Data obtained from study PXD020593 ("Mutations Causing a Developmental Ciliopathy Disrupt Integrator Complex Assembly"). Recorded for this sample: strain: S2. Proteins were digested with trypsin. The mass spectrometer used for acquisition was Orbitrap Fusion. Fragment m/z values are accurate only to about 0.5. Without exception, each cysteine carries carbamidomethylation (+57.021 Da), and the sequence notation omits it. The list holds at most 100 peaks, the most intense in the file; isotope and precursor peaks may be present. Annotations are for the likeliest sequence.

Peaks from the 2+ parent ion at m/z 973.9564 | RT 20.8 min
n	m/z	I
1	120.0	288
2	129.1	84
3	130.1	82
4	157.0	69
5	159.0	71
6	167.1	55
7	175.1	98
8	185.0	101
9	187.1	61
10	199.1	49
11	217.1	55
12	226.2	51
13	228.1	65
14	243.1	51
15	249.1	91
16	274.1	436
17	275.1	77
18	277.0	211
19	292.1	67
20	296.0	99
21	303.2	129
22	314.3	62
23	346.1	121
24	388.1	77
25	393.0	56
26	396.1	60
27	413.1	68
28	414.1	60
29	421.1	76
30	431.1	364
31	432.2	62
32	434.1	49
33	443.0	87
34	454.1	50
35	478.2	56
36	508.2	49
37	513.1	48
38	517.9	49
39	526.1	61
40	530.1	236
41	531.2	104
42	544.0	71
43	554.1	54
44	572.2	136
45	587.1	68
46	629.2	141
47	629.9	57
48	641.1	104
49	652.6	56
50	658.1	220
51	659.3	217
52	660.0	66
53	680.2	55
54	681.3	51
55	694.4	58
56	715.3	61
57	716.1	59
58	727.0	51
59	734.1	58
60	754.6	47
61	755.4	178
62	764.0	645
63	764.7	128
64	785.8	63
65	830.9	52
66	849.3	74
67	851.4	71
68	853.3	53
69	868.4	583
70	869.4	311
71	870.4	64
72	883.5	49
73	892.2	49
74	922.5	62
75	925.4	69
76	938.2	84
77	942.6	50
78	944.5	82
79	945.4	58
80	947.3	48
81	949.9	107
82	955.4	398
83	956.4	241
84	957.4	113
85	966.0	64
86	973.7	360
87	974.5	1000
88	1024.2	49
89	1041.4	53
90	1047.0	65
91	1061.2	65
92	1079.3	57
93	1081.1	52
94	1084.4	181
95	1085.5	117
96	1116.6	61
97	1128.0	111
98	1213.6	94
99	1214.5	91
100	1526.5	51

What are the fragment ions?
mz,ion
120.0,immonium F
157.0,y(1)-H2O
175.1,y(1)
274.1,b(3)-H2O
292.1,b(3)
393.0,a(4)
413.1,y(3)-H2O
421.1,b(4)
431.1,y(3)
432.2,y(3) M+1
478.2,y(8)²⁺
513.1,y(4)-NH3
530.1,y(4)
531.2,y(4) M+1
587.1,b(6)-H2O
658.1,y(5)
715.3,y(12)²⁺
734.1,b(7)
764.0,y(13)²⁺
851.4,y(7)-NH3
868.4,y(7)
869.4,y(7) M+1
955.4,y(8)
956.4,y(8) M+1
1061.2,b(10)-H2O
1079.3,b(10)
1084.4,y(9)
1085.5,y(9) M+1
1213.6,y(10)
1214.5,y(10) M+1
1526.5,y(13)

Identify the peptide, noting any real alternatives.
1) GSFEPSEEESPLQVQQR [very high, 99%]

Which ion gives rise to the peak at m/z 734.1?
It is b(7) at m/z 734.1: the first 7 residues (GSFEPSE), charge 1+.

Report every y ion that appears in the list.
y1, y3, y4, y5, y7, y8, y9, y10, y12 and y13.